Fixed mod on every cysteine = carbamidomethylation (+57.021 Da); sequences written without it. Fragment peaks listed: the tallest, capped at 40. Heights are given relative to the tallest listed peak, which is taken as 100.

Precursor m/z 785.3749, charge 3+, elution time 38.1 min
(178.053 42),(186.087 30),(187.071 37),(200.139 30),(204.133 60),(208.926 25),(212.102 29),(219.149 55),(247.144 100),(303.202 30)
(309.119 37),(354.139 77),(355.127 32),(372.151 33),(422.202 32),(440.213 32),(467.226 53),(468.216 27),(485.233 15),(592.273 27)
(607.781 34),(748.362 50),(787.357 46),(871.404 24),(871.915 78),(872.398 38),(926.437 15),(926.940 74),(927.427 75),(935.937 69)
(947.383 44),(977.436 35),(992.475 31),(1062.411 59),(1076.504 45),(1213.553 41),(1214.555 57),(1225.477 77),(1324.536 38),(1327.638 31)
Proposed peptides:
  EGANIQDNSVIHVNDGVCEVGK (confidence 99%)
Theoretical neutral mass: 2353.0968 Da
Share of listed intensity explained: 36%
Backbone bonds with an ion: 11 of 21
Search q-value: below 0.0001
Protein: Carbonic anhydrase/acetyltransferase (RAM_44950, A0A9R0P6X3)
Protein positions: 54-75
Observed mass: 2353.103 Da
Peak identities:
| m/z | ion |
|---|---|
| 204.133 | y2 |
| 303.202 | y3 |
| 592.273 | y5 |
| 748.362 | y7 |
| 977.436 | y9 |
| 1076.504 | y10 |
| 1213.553 | y11 |
| 871.404 | y16²⁺ |
| 187.071 | b2 |
| 372.151 | b4 |
| 485.233 | b5 |
| 926.437 | y17-H2O²⁺ |
| 354.139 | b4-H2O |
| 355.127 | b4-NH3 |
| 467.226 | b5-H2O |
| 1214.555 | y11+i |
Probable co-eluting peptide: VFVYDCPDDEGVR (2+, m/z 785.85): b2 247.144, y7 787.357, y8 947.383, y9 1062.411, y10 1225.477, y11 1324.536

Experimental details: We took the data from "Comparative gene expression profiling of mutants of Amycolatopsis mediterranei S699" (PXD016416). The sample originates from Amycolatopsis mediterranei S699. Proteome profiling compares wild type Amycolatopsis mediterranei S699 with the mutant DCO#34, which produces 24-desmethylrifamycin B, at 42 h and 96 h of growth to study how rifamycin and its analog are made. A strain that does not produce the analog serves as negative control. Experimental condition: material: cells. Digestion of the proteins employed trypsin. The spectra were recorded on Q Exactive.